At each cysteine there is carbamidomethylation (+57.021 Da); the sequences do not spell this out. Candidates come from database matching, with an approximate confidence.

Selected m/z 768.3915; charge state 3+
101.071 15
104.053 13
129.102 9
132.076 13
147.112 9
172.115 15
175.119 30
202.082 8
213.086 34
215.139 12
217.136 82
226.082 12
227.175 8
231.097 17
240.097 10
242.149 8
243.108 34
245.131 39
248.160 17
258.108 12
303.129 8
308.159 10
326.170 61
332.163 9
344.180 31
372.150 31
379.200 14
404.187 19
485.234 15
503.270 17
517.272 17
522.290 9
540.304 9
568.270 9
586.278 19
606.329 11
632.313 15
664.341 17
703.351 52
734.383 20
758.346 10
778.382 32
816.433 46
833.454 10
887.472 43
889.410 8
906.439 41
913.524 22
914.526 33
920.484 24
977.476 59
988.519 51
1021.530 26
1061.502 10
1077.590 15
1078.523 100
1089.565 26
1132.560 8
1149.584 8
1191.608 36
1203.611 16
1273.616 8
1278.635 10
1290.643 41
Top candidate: NQELTPTLQEQTSVQNLMTK [very high, 99%]
Chemical formula: C96H163N27O36S; Calculated mass: 2302.1475 Da; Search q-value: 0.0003; Source protein: Interleukin enhancer-binding factor 2 homolog (LOC116308318, A0A6P8J4K0); Observed mass: 2302.153 Da; Residues whose order the peaks leave open: N1-Q2, P6-Q9, N16-L17
Fragment assignments: Imm-Q 101.071; Imm-M 104.053; y1-H2O 129.102; y1 147.112; b2-NH3 226.082; b2 243.108; y2 248.160; int ELT-H2O 326.170; int ELT 344.180; b3 372.150; y3 379.200; b4 485.234; b5-H2O 568.270; b5 586.278; y5 606.329; y6 734.383; y7-NH3 816.433; y7 833.454; y8 920.484; y9 1021.530; y10-NH3 1132.560; y10 1149.584; y11 1278.635

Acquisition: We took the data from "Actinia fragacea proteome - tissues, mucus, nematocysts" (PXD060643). Organism(s): Actinia fragacea. The sample: material: nematocysts; extract: SDT buffer protein extract, trypsin digest. Digestion of the proteins employed trypsin. Data acquired on Q Exactive HF.